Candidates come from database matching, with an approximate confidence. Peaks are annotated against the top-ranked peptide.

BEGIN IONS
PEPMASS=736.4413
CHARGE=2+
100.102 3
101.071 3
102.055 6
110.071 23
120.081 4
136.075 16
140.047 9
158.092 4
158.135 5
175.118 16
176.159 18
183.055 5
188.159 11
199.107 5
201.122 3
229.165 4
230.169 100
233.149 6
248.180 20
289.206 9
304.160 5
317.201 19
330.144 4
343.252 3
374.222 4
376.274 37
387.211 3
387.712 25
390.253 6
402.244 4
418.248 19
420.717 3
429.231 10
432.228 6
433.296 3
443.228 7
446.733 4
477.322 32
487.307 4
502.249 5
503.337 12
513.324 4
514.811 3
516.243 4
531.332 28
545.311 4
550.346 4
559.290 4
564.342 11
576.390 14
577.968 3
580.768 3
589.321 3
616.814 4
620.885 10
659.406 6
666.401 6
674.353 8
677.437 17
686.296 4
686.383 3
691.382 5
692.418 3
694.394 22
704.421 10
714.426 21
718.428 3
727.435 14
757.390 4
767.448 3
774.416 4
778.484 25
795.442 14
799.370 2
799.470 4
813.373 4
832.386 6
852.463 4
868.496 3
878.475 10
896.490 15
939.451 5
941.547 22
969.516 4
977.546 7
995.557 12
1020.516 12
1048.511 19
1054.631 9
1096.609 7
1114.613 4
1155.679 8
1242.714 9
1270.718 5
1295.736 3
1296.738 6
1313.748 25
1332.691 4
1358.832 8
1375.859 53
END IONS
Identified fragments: 230.169 -> cleaved tag | 376.274 -> y1 | 477.322 -> y2 | 531.332 -> b3 | 778.484 -> y5 | 941.547 -> y6 | 694.394 -> b4 | 317.201 -> b1 | 418.248 -> b2 | 677.437 -> y4 | 136.075 -> imm Y | 896.490 -> b6 | 795.442 -> b5 | 727.435 -> precursor-H2O(2+) | 576.390 -> y3 | 503.337 -> a3 | 995.557 -> b7 | 878.475 -> b6-H2O | 289.206 -> a1 | 1054.631 -> y7 | 1155.679 -> y8 | 977.546 -> b7-H2O | 1096.609 -> b8 | 390.253 -> a2 | 666.401 -> a4 | 513.324 -> b3-H2O | 767.448 -> a5 | 868.496 -> a6
Candidate peptides: {"(tmt)-STLYTTVTK(tmt)": "high, 99%"}
PTMs: a TMT 6/10/11-plex tag on the N-terminus and a TMT 6/10/11-plex tag on K9
Monoisotopic mass: 1470.8699 Da
Error: -1.3 ppm
Matched intensity: 48%
Bond coverage: 8 of 8
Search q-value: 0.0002
Protein match: AAA+ ATPase domain-containing protein (NEMVEDRAFT_v1g245829, A7SK91)
Residues: 4191-4199
Organism: Nematostella vectensis
Measured neutral mass: 1470.868 Da

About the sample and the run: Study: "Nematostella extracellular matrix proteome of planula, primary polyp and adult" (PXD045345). The sample material stems from Nematostella vectensis. Protease: trypsin. Which instrument? Q Exactive.